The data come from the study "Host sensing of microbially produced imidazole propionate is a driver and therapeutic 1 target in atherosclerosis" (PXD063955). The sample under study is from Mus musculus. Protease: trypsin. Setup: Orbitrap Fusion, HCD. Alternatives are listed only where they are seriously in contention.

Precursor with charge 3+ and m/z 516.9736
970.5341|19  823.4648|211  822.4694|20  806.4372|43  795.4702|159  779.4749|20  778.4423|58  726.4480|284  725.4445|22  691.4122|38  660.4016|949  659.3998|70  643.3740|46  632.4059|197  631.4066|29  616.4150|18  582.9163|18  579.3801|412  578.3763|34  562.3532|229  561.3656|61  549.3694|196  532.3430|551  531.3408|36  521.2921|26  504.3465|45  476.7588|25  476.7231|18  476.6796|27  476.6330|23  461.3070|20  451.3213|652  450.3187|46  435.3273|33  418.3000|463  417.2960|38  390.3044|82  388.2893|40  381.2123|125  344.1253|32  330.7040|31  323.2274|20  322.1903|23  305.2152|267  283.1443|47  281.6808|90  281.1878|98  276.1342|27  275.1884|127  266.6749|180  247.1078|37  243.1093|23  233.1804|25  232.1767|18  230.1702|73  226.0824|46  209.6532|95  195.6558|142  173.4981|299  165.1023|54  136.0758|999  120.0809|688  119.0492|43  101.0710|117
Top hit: [+304.2071]-LNQYFQK[+304.2071]
Assignment confidence: almost certain
Modified residues: a TMTpro tag on the N-terminus and a TMTpro tag on K7
Error: +2.1 ppm
Share of listed intensity explained: 74%
Cleavages seen: 6 of 6
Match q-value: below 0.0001
Precursor neutral mass: 1547.899 Da
Order taken from the database: none
Peak identities:
101.0710 immonium Q
120.0809 immonium F
136.0758 immonium Y
243.1093 int. NQ
276.1342 int. FQ
281.6808 y2-NH3^2+
305.2152 intact tag
390.3044 a1
418.3000 b1
451.3213 y1
504.3465 a2
532.3430 b2
561.3656 y2-H2O
562.3532 y2-NH3
579.3801 y2
632.4059 a3
643.3740 b3-NH3
660.4016 b3
726.4480 y3
795.4702 a4
806.4372 b4-NH3
823.4648 b4
970.5341 b5